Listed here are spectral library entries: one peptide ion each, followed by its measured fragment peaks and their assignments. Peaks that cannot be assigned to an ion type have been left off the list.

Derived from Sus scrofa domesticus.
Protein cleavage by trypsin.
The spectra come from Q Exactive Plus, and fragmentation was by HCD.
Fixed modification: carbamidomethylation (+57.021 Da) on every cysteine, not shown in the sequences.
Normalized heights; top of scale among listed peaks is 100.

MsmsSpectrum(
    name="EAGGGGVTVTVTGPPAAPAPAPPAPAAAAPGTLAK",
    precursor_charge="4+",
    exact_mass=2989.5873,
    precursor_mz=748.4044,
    peak_mz=np.array([129.102, 141.102, 147.113, 169.097, 183.077, 195.113, 201.087, 201.123, 218.150, 240.134, 266.150, 284.160, 302.170, 323.171, 337.186, 354.140, 355.197, 382.208, 408.224, 411.162, 434.239, 484.282, 500.245, 505.276, 510.229, 528.240, 586.355, 611.277, 616.853, 629.287, 657.392, 700.896, 710.344, 728.353, 728.427, 736.412, 784.938, 799.465, 811.391, 829.399, 870.498, 910.461, 953.026, 967.555, 1068.521, 1086.540, 1135.649, 1232.698, 1400.778]),
    I=np.array([4, 24, 6, 43, 4, 9, 4, 5, 7, 18, 44, 9, 12, 4, 37, 6, 4, 6, 6, 11, 15, 24, 8, 11, 6, 10, 43, 10, 100, 6, 15, 4, 9, 8, 15, 4, 6, 21, 10, 5, 9, 4, 10, 32, 6, 4, 14, 21, 5]),
    annotation=["y1-H2O", "internal PA-CO", "y1", "internal PA", "b2-H2O", "internal PP", "b2", "y2-NH3", "y2", "internal PAA", "internal PPA", "internal TVT-H2O", "internal TVT", "internal GPPA", "internal PPAA", "b5-H2O", "internal VTGP", "internal PAAAA", "internal PAAPA", "b6-H2O", "internal PPAAP", "y11^2", "a7", "internal PPAAPA", "b7-H2O", "b7", "y6", "b8-H2O", "y14^2", "b8", "y7", "y16^2", "b9-H2O", "b9", "y8", "y17^2", "y18^2", "y9", "b10-H2O", "b10", "y10", "b11-H2O", "y22^2", "y11", "b13-H2O", "b13", "y13", "y14", "y16"]
)
Posterior probability: 0.99

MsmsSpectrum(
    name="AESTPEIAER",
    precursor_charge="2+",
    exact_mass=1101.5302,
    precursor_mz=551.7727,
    peak_mz=np.array([102.055, 161.092, 171.076, 173.092, 175.119, 189.087, 201.087, 215.139, 227.102, 243.134, 270.108, 288.119, 340.187, 357.693, 371.156, 375.198, 399.209, 408.216, 488.282, 617.325, 714.377, 815.420, 902.456]),
    I=np.array([14, 5, 9, 59, 17, 6, 40, 4, 7, 3, 12, 5, 4, 27, 12, 8, 5, 4, 16, 9, 100, 10, 55]),
    annotation=["imm E", "internal ST-CO", "internal ST-H2O", "a2", "y1", "internal ST", "b2", "internal EI-CO", "internal PE", "internal EI", "b3-H2O", "b3", "internal PEI", "y6^2", "b4-H2O", "y3", "y7-H2O^2", "y7^2", "y4", "y5", "y6", "y7", "y8"]
)
Posterior probability: 0.99

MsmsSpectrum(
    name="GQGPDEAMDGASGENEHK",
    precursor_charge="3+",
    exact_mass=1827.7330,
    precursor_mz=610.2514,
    peak_mz=np.array([101.071, 102.055, 104.053, 110.072, 127.087, 129.066, 129.102, 130.086, 145.061, 147.113, 155.081, 158.092, 169.061, 173.056, 186.087, 198.087, 213.087, 216.098, 226.082, 243.109, 244.093, 247.075, 266.161, 270.108, 284.171, 304.096, 316.114, 342.129, 357.164, 391.674, 395.204, 399.150, 400.680, 413.167, 413.214, 464.710, 522.222, 527.257, 587.742, 623.262, 637.256, 638.242, 655.266, 656.298, 659.233, 678.779, 687.780, 713.321, 745.294, 793.820, 800.353, 822.332, 871.388, 910.395, 928.412, 1025.422, 1043.430, 1174.480, 1245.516]),
    I=np.array([8, 14, 27, 10, 29, 50, 13, 6, 5, 15, 20, 10, 89, 7, 100, 6, 21, 7, 18, 23, 10, 10, 11, 40, 31, 6, 9, 20, 12, 5, 7, 17, 29, 15, 9, 13, 11, 20, 11, 19, 7, 7, 6, 9, 7, 6, 9, 53, 8, 11, 83, 23, 17, 10, 47, 11, 52, 29, 15]),
    annotation=["imm Q", "imm E", "imm M", "imm H", "internal GP-CO", "internal GA", "y1-H2O", "y1-NH3", "internal SG", "y1", "internal GP", "a2", "b2-NH3", "internal DG", "b2", "internal GAS-H2O", "internal PD", "internal GAS", "b3-NH3", "b3", "internal EN", "internal MD", "y2-H2O", "internal GPD", "y2", "internal MDG", "internal DEA", "internal PDE", "y6^2", "y7-H2O^2", "y3-H2O", "internal GPDE", "y7^2", "internal PDEA", "y3", "y9^2", "y10^2", "y4", "y11^2", "y12^2", "b7-H2O", "b7-NH3", "b7", "y5", "internal PDEAMD", "y13-H2O^2", "y13^2", "y6", "y14^2", "y15^2", "y7", "y16^2", "y8", "y9-H2O", "y9", "y10-H2O", "y10", "y11", "y12"]
)
Posterior probability: 0.99

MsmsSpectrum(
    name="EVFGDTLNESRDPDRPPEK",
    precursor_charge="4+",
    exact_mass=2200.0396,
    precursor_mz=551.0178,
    peak_mz=np.array([102.055, 120.081, 129.102, 130.086, 145.061, 147.113, 173.056, 177.102, 187.144, 189.087, 199.071, 201.123, 205.097, 211.107, 215.139, 217.082, 229.118, 256.093, 274.103, 313.684, 320.124, 419.724, 421.171, 470.261, 590.287, 598.804, 609.293, 626.363, 663.326, 692.335, 711.835, 720.347, 768.376, 776.888, 827.412, 838.441, 876.416, 884.924, 904.432, 913.435, 988.430]),
    I=np.array([3, 100, 4, 3, 2, 6, 2, 5, 6, 3, 2, 29, 6, 3, 3, 2, 6, 2, 5, 3, 6, 20, 1, 2, 3, 6, 6, 4, 2, 2, 3, 24, 1, 11, 8, 8, 2, 5, 3, 10, 6]),
    annotation=["a1", "imm F", "y1-H2O", "y1-NH3", "internal GD-CO", "y1", "internal GD", "internal FG-CO", "internal TL-CO", "internal DT-CO", "internal DT-H2O", "a2", "internal FG", "b2-H2O", "internal TL", "internal DT", "b2", "internal GDT-H2O", "internal GDT", "y5^2", "internal FGD", "y7^2", "internal FGDT", "y4", "y15^3", "y10^2", "y16^3", "y5", "y11^2", "internal PDRPPE", "y12-NH3^2", "y12^2", "y13-NH3^2", "y13^2", "y14^2", "y7", "b8", "y15^2", "y16-H2O^2", "y16^2", "b9-NH3"]
)
Posterior probability: 0.99

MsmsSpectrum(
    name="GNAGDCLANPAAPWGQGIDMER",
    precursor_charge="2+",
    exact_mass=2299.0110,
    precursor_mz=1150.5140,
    peak_mz=np.array([172.072, 175.119, 240.134, 243.109, 246.127, 274.122, 283.103, 304.161, 333.086, 345.159, 397.146, 398.130, 404.123, 415.157, 435.202, 459.202, 550.228, 557.176, 558.160, 575.187, 660.276, 663.313, 670.260, 671.245, 688.271, 714.341, 720.335, 741.299, 742.282, 759.308, 848.393, 855.341, 856.324, 873.351, 905.413, 953.373, 1024.415, 1041.440, 1091.493, 1094.468, 1095.453, 1112.479, 1170.535, 1171.524, 1188.545, 1259.583, 1330.621, 1410.652, 1427.673, 1524.697, 1541.717, 1612.753, 1725.835]),
    I=np.array([2, 6, 2, 2, 3, 3, 2, 3, 2, 4, 1, 3, 1, 3, 16, 2, 8, 2, 5, 3, 2, 2, 1, 8, 4, 1, 10, 2, 12, 5, 2, 2, 8, 5, 12, 1, 4, 3, 4, 2, 7, 9, 3, 4, 100, 21, 6, 2, 66, 2, 17, 11, 2]),
    annotation=["b2", "y1", "internal PAA", "b3", "internal CL-CO", "internal CL", "b4-NH3", "y2", "internal GDC", "internal CLA", "b5-H2O", "b5-NH3", "internal AGDC", "b5", "y3", "internal CLAN", "y4", "b6-H2O", "b6-NH3", "b6", "a7", "y5", "b7-H2O", "b7-NH3", "b7", "y13^2", "y6", "b8-H2O", "b8-NH3", "b8", "y7", "b9-H2O", "b9-NH3", "b9", "y8", "b10-NH3", "b11-NH3", "b11", "y9", "b12-H2O", "b12-NH3", "b12", "y10-H2O", "y10-NH3", "y10", "y11", "y12", "y13-NH3", "y13", "y14-NH3", "y14", "y15", "y16"]
)
Posterior probability: 0.99